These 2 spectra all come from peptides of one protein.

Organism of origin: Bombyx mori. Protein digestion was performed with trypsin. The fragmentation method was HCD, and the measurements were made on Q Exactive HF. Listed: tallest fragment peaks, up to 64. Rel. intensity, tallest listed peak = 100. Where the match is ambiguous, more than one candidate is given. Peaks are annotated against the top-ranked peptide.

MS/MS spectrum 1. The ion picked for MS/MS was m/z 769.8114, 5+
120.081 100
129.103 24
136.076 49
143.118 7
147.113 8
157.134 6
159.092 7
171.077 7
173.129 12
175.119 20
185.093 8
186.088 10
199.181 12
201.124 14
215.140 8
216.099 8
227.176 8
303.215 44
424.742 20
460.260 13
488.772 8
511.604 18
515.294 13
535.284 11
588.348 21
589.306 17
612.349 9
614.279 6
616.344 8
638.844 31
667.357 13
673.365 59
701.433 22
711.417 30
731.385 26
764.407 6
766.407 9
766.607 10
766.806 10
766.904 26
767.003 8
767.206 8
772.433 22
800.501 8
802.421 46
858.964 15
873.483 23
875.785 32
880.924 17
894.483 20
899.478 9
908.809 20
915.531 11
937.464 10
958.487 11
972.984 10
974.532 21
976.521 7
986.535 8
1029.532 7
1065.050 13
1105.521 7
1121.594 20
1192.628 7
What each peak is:
175.119  y1 +R
303.215  y2 +K
515.294  y4 +PD
616.344  y5 +T
673.365  y6 +G
772.433  y7 +V
873.483  y8 +T
974.532  y9 +T
1121.594  y10 +F
880.924  y16^2+
937.464  y17^2+ +L
972.984  y18^2+ +A
1029.532  y19^2+ +I
1065.050  y20^2+ +A
1192.628  y23^2+ +AAI
612.349  b6
711.417  b7 +V
424.742  b8^2+ +H
460.260  b9^2+ +A
488.772  b10^2+ +G
589.306  b13^2+ +SGG
638.844  b14^2+ +V
667.357  b15^2+ +G
731.385  b16^2+ +Q
766.904  b17^2+ +A
511.604  b17^3+
802.421  b18^2+ +A
535.284  b18^3+
858.964  b19^2+ +I
894.483  b20^2+ +A
986.535  b22^2+ +IA
875.785  b28^3+
908.809  b29^3+ +V
766.407  precursor-NH3^5+
173.129  int. TV-CO
186.088  int. GQ
201.124  int. TV
216.099  int. AGS
120.081  imm F
766.607  precursor-NH3^5+ M+1
766.806  precursor-NH3^5+ M+2
767.003  precursor-NH3^5+ M+3
Possible peptides:
  RGDAVLVHAGSGGVGQAAIAIALHAGC[Carbamidomethyl]DVFTTVGTPDKR (confidence 0.99)

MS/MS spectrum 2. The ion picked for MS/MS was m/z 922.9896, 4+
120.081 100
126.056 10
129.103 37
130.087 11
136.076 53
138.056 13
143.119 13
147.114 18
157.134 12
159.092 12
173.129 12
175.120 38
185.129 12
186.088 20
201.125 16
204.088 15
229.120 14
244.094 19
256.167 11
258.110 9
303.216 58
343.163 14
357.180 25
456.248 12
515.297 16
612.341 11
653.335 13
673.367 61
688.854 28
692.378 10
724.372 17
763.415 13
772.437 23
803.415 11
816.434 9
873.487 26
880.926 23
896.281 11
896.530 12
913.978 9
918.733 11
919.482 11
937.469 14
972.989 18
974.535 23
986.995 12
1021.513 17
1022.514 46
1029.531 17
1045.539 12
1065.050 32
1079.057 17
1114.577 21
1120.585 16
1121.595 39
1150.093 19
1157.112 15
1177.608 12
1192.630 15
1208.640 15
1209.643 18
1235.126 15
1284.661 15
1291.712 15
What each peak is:
175.120  y1 +R
303.216  y2 +K
515.297  y4 +PD
673.367  y6 +GT
772.437  y7 +V
873.487  y8 +T
974.535  y9 +T
1121.595  y10 +F
880.926  y16^2+
937.469  y17^2+ +L
972.989  y18^2+ +A
1029.531  y19^2+ +I
1065.050  y20^2+ +A
1157.112  y22^2+ +AI
1192.630  y23^2+ +A
1045.539  y32^3+
244.094  b3 +GDA
343.163  b4 +V
456.248  b5 +L
692.378  b7 +VH
763.415  b8 +A
1021.513  b12
1120.585  b13 +V
1177.608  b14 +G
653.335  b15^2+ +Q
688.854  b16^2+ +A
724.372  b17^2+ +A
816.434  b19^2+ +IA
1235.126  b27^2+
1284.661  b28^2+ +V
918.733  precursor-NH3^4+
157.134  int. AI-CO
173.129  int. TV-CO
185.129  int. AI
186.088  int. GQ
201.125  int. TV
256.167  int. AAI
120.081  imm F
Possible peptides:
  GDAVLVHAGSGGVGQAAIAIALHAGC[Carbamidomethyl]DVFTTVGTPDKR (confidence 0.99)

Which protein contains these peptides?
Fatty acid synthase (A0A8R2R2F9).